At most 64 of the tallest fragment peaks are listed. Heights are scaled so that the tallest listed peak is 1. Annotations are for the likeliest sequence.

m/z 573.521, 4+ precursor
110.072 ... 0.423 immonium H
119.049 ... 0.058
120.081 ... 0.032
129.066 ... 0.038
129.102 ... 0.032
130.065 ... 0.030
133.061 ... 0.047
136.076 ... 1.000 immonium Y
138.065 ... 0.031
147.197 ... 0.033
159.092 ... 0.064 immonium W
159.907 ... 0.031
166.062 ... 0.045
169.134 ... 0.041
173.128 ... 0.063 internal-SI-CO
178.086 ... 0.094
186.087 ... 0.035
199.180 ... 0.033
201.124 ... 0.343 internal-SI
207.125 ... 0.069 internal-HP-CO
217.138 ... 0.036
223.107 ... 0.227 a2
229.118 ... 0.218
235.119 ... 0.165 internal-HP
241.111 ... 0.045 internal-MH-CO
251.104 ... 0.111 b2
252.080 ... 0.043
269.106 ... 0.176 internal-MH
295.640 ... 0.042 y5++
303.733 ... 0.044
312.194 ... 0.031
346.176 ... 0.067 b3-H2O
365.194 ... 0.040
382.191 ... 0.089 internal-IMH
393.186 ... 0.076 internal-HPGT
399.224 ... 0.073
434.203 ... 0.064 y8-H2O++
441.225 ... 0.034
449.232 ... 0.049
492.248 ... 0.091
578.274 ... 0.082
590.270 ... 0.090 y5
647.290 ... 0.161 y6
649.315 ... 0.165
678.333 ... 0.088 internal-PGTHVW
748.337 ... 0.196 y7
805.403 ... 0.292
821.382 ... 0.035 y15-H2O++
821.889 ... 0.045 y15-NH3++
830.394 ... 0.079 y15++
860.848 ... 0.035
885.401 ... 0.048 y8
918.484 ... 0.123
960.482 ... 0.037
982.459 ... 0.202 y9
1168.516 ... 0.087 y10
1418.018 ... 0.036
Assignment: YSIMHPGTHVWPHTGPTNCR
Chance of being right: 90%
Elemental formula: C101H147N31O27S2; Backbone bonds with an ion: 8 of 19; Protein: Aspartyl/asparaginyl beta-hydroxylase (ASPH, Q12797); Location: 667-686; Order not fixed by the main ion series: Y1-S2, I3-H5, P6-V10, P16-R20

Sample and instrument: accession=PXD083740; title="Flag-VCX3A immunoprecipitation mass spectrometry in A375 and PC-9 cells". The sample under study is from Homo sapiens. Recorded for this sample: material: nuclear extract; genotype: doxycycline-inducible 3xFlag-VCX3A; extract: anti-Flag immunoprecipitate. Peptides were produced with trypsin as the protease. The fragmentation method was HCD, and the measurements were made on Q Exactive HF.